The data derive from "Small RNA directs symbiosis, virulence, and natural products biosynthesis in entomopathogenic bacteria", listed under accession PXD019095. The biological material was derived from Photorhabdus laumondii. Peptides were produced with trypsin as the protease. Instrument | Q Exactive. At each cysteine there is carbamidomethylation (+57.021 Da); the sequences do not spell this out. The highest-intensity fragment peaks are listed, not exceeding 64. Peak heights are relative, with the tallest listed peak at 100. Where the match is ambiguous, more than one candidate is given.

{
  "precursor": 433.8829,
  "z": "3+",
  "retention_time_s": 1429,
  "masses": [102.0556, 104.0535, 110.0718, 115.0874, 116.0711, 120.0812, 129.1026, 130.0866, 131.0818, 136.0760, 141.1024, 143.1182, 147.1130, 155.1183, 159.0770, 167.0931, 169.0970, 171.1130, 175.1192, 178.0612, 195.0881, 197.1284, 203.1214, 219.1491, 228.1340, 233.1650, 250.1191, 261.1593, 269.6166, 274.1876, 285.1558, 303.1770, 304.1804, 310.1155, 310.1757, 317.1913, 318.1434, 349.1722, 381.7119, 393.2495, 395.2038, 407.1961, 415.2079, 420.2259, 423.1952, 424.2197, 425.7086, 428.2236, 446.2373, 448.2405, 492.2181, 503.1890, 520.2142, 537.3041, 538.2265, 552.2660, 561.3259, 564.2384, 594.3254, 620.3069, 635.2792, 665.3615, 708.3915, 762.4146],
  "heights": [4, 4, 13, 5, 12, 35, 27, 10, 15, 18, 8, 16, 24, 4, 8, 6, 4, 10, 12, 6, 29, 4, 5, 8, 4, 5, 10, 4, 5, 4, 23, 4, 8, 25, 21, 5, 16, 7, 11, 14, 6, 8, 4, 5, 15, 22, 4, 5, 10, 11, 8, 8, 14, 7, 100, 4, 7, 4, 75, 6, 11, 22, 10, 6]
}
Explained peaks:
- y1, 147.1130
- y2, 310.1757
- y3, 424.2197
- y4, 537.3041
- y5, 594.3254
- y6, 665.3615
- y7, 762.4146
- y7++, 381.7119
- b2, 195.0881
- b3, 310.1155
- b4, 423.1952
- b5, 538.2265
- b5++, 269.6166
- b6, 635.2792
- b6++, 318.1434
- y1-H2O, 129.1026
- y1-NH3, 130.0866
- y3-NH3, 407.1961
- b5-H2O, 520.2142
- a2, 167.0931
- a4, 395.2038
- int. PA-CO, 141.1024
- int. GL-CO, 143.1182
- int. PA, 169.0970
- int. GL, 171.1130
- int. LN, 228.1340
- int. GLN, 285.1558
- imm(H), 110.0718
- imm(Y), 136.0760
First choice: GHDIDPAGLNYK (near certain, 99%)
Modifications: none
Molecular formula: C57H86N16O19
Error: +1.0 ppm
Matched intensity: 68%
Bonds covered: 10 of 11
Taxon: Photorhabdus laumondii
Observed mass: 1298.627 Da
Residues whose order the peaks leave open: G1-H2